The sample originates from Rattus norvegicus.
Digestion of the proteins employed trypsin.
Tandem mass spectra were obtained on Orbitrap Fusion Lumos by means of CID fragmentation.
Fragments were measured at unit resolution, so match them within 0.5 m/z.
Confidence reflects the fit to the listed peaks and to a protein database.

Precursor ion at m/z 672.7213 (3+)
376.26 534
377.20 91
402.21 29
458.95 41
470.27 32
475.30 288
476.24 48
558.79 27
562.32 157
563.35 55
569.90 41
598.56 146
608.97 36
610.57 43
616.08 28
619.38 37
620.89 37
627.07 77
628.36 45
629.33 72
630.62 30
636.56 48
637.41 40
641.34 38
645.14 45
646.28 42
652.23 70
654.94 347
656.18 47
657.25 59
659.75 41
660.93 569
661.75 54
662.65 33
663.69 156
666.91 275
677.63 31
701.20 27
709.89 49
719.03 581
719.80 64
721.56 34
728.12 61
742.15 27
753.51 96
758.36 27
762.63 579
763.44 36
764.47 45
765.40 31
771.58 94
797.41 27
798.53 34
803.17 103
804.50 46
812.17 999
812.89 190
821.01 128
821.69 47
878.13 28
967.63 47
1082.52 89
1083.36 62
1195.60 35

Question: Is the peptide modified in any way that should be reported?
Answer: Yes, it bears acetylation on the N-terminus and a TMT 6/10/11-plex tag on K17.

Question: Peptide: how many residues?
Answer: A total of 17 residues.

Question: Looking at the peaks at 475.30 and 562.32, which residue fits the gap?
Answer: The spacing comes out at 87.02. That corresponds to serine (S), residue mass 87.03.

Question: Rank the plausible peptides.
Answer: (ac)-TSRPVTLGIDLGTTSVK(tmt)
P(correct): 99%

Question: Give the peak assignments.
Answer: {"376.26": "y1", "377.20": "y1 13C", "475.30": "y2", "476.24": "y2 13C", "562.32": "y3", "563.35": "y3 13C", "598.56": "b11^2+", "719.03": "b14-H2O^2+", "762.63": "b15-H2O^2+", "764.47": "y5", "771.58": "b15^2+", "797.41": "b7", "812.17": "b16-H2O^2+", "821.01": "b16^2+", "967.63": "b9", "1082.52": "b10", "1083.36": "b10 13C", "1195.60": "b11"}

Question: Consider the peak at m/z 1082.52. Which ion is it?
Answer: m/z 1082.52 is b10: the first 10 residues (TSRPVTLGID), charge 1+.

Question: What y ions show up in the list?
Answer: y1, y2, y3 and y5.